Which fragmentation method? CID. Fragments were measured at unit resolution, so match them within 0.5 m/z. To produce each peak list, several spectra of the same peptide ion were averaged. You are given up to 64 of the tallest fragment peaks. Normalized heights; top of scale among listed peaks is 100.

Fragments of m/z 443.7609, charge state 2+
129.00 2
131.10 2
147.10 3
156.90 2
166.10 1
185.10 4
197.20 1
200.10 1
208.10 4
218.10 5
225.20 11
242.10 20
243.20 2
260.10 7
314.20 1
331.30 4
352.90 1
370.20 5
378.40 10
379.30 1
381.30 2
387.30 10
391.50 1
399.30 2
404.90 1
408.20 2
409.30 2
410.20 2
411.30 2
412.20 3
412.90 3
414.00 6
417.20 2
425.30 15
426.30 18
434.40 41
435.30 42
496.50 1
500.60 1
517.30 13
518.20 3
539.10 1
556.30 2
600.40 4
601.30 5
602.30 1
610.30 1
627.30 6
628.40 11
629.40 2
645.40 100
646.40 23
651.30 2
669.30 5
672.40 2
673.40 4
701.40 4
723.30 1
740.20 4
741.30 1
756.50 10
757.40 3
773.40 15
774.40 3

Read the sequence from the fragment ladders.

For the precursor at m/z 443.7609 in charge state 2+, the neutral mass is 885.507 Da.

We read the y series from the C-terminus, starting from water plus a proton (19.018):
y1 147.10: +128.08 = K/Q
y2 218.10: +71.00 = A
y3 331.30: +113.20 = L/I
y4 517.30: +186.00 = W
y5 645.40: +128.10 = K/Q
y6 773.40: +128.00 = K/Q
MH+ exceeds the last y ion by 113.11, corresponding to L/I

Series: b; read from: N-terminus; start: a proton (1.007):
b2 242.10: +241.09 = perhaps K/Q + L/I (order unknown)
b3 370.20: +128.10 = K/Q
b4 556.30: +186.10 = W
b5 669.30: +113.00 = L/I
Last b -> MH+ - H2O (whole peptide): 199.20 = perhaps A + K/Q (order unknown)

The peptide IQQWIAK is the match, with a theoretical mass of 885.507 Da. Note that the steps do not separate L from I or K from Q.

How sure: very high, 99%
Peak annotations: {"645.40": "y5", "434.40": "precursor-H2O++", "646.40": "y5 isotope", "242.10": "b2", "773.40": "y6", "517.30": "y4", "225.20": "b2-NH3", "628.40": "y5-NH3", "387.30": "y6++", "627.30": "y5-H2O", "370.20": "b3", "218.10": "y2", "669.30": "b5", "331.30": "y3", "774.40": "y6 isotope", "147.10": "y1", "518.20": "y4 isotope", "629.40": "y5-NH3 isotope", "556.30": "b4", "129.00": "y1-H2O"}